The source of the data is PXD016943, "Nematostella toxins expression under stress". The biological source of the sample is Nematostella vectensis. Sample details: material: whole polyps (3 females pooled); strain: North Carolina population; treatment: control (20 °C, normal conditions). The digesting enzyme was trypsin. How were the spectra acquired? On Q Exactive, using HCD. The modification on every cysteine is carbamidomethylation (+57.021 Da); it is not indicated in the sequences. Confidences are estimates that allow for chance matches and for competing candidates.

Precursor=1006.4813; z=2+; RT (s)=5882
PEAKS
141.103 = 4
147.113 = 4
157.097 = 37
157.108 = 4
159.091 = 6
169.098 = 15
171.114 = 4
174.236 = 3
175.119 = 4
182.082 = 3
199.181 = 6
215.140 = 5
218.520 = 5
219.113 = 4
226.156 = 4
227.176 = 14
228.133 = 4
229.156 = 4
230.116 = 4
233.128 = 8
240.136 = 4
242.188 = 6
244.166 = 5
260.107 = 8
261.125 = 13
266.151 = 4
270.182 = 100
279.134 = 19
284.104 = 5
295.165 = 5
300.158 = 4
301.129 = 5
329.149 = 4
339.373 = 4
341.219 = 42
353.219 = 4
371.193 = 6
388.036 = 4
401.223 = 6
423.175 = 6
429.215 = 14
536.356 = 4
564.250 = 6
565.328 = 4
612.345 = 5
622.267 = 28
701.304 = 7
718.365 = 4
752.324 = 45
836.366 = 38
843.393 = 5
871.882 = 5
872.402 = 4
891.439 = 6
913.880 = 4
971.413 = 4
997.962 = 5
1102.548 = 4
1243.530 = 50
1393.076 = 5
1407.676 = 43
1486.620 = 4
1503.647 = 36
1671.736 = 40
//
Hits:
1. [Carbamyl]-LLAPAPYPGCDLHCQEK | 90%
Modifications: carbamylation on the N-terminus
Elemental formula: C87H134N24O27S2
Theoretical neutral mass: 2010.9292 Da
Precursor mass error: +9.4 ppm
Share of listed intensity explained: 68%
Backbone bonds with an ion: 8 of 16
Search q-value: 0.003
Stretches of unproven order: P4-A5, P6-Y7, P8-L12, C14-E16
Ion assignments: {"141.103": "internal-AP-CO", "147.113": "y1", "157.097": "b1", "169.098": "internal-AP", "233.128": "internal-PY-CO", "240.136": "internal-APA", "242.188": "a2", "261.125": "internal-PY", "266.151": "internal-PAP", "270.182": "b2", "341.219": "b3", "353.219": "internal-LAPA", "429.215": "internal-PAPY", "564.250": "y4", "622.267": "y10^2", "701.304": "y5", "752.324": "y12^2", "836.366": "y14^2", "871.882": "y15^2", "997.962": "precursor-NH3^2", "1243.530": "y10", "1486.620": "y12-NH3", "1503.647": "y12", "1671.736": "y14"}